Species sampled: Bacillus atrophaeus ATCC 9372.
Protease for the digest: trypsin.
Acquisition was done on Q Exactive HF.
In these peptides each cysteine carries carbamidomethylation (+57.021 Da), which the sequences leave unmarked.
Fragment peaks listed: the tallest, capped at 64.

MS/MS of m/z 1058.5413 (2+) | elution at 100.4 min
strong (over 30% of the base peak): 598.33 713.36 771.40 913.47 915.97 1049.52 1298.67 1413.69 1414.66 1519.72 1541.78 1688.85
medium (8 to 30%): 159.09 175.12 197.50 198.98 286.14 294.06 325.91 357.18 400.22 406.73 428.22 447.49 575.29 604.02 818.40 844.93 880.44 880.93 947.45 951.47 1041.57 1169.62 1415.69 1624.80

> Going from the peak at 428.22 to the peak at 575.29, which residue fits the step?
The peaks are 147.07 apart, matching phenylalanine (F) with residue mass 147.07.

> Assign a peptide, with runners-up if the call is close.
1) GLDAAFKDEQKTVDFYLR 99%

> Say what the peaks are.
598.33 -> y4; 1413.69 -> y11; 915.97 -> y15 2+; 913.47 -> y7; 1541.78 -> y12; 1049.52 -> prec-H2O 2+; 1298.67 -> y10; 771.40 -> y12 2+; 1688.85 -> y13; 713.36 -> y5; 1041.57 -> y8; 428.22 -> b5; 286.14 -> b3; 844.93 -> y13 2+; 880.44 -> y14 2+; 818.40 -> b8; 1169.62 -> y9; 947.45 -> b9; 175.12 -> y1; 575.29 -> b6; 357.18 -> b4; 400.22 -> a5

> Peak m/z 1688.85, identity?
For m/z 1688.85, the assignment is y13: the last 13 residues (FKDEQKTVDFYLR), charge 1+.

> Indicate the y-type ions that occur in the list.
y1, y4, y5, y7, y8, y9, y10, y11, y12, y13, y14 and y15.